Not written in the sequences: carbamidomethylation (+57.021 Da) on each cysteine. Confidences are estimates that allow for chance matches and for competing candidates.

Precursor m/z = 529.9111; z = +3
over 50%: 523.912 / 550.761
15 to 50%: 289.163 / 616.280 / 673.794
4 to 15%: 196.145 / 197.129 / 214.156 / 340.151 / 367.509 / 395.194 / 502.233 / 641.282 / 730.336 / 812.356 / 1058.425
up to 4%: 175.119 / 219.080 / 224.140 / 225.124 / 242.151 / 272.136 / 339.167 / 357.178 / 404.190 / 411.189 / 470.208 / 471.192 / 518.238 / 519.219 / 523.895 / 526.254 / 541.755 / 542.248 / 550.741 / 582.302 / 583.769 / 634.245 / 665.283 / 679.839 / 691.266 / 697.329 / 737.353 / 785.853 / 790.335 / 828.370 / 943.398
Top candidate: QLDMPGRVGDDDNR 99%
PTMs: none | Calculated mass: 1586.7107 Da | Mass error: +0.5 ppm | Intensity explained: 85% | Backbone bonds with an ion: 12 of 13 | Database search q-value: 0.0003
Fragment assignments:
y1 175.119
a2 214.156
b2-H2O 224.140
b2-NH3 225.124
b2 242.151
y2-NH3 272.136
y2 289.163
b3-H2O 339.167
b3-NH3 340.151
b3 357.178
y3 404.190
y11+++ 411.189
b4-H2O 470.208
b4-NH3 471.192
y9++ 502.233
y4 519.219
parent-H2O+++ 523.912
b10-H2O++ 526.254
y10-H2O++ 541.755
y10-NH3++ 542.248
y10++ 550.761
PGRVGD internal 582.302
b11-H2O++ 583.769
y11++ 616.280
y5 634.245
b12-H2O++ 641.282
y12-NH3++ 665.283
y12++ 673.794
y6 691.266
y13++ 730.336
y7 790.335

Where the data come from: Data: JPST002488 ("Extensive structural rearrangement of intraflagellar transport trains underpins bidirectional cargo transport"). Organism of origin: Chlamydomonas reinhardtii. Sample conditions: strain: CC-4422 (dhc1b-3, mt+); genotype: dhc1b-3 temperature-sensitive dynein-2 heavy chain mutant; material: cilia; treatment: 34 °C for 10 hours, in situ DSSO cross-linking; medium: Tris-acetate-phosphate (TAP); extract: DSSO cross-linked peptides, size exclusion chromatography fraction; fraction: SEC B12. Digestion: trypsin. MS/MS acquired on Orbitrap Eclipse.